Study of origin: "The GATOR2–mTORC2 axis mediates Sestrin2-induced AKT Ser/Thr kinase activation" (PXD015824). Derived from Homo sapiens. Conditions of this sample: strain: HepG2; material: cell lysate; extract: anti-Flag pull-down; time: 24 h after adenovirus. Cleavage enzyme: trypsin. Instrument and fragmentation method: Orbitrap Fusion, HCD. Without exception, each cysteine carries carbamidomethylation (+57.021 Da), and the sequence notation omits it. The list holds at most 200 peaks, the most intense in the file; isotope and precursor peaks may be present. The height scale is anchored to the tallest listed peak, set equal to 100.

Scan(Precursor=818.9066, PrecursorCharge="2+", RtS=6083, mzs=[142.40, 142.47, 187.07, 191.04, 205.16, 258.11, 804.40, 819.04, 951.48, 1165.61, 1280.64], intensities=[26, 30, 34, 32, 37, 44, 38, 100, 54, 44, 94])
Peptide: DAAVDTLFGDLKEDK
ID confidence: 90%
Modified residues: none
Molecular formula: C71H113N17O27
Theoretical neutral mass: 1635.7992 Da
Share of listed intensity explained: 51%
Bonds covered: 5 of 14
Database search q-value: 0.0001
Protein: Nuclear prelamin A recognition factor (NARF, Q9UHQ1)
Location: 272-286
Order taken from the database: D1-A2, T6-L7, F8-K15
Peak annotations:
| m/z | ion |
|---|---|
| 187.07 | b2+ |
| 258.11 | b3+ |
| 951.48 | y8+ |
| 1165.61 | y10+ |
| 1280.64 | y11+ |